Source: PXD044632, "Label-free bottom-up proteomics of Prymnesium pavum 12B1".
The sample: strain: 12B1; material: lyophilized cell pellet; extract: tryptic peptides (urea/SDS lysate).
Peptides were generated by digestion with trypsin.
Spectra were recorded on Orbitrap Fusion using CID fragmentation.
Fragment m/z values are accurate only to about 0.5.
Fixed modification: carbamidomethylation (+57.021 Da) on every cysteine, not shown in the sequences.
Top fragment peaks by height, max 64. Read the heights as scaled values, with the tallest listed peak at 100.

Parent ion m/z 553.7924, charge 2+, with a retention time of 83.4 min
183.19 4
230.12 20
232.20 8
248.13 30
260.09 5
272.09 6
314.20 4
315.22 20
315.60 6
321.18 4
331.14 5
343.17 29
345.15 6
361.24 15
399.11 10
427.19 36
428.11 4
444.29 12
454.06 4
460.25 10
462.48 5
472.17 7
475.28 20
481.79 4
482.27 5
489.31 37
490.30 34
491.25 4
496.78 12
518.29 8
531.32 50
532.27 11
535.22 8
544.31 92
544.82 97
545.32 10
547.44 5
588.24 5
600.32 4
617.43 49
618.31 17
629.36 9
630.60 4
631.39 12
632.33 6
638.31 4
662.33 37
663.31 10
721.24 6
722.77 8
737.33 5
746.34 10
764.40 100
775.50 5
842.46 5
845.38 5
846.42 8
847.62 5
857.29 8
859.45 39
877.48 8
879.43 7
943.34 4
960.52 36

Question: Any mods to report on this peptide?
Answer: Nope.

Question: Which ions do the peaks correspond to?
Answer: y2 +TK 248.13, y3 +L 361.24, y4 +Q 489.31, y5 +Q 617.43, y6 +F 764.40, y7 +L 877.48, y8^2+ +D 496.78, b3 +GGD 230.12, b4 +L 343.17, b6 +FQ 618.31, b7 +Q 746.34, b8 +L 859.45, b9 +T 960.52, b8-17 842.46, a4 315.22, prec-18^2+ 544.82

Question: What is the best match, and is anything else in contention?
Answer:
* GGDLFQQLTK, secure, 99%

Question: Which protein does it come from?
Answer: Non-specific serine/threonine protein kinase (AB1Y20_017446, A0AB34JP50), residues 225 to 234.

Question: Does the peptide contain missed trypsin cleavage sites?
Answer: Zero missed sites.

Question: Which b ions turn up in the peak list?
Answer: b3, b4, b6, b7, b8 and b9.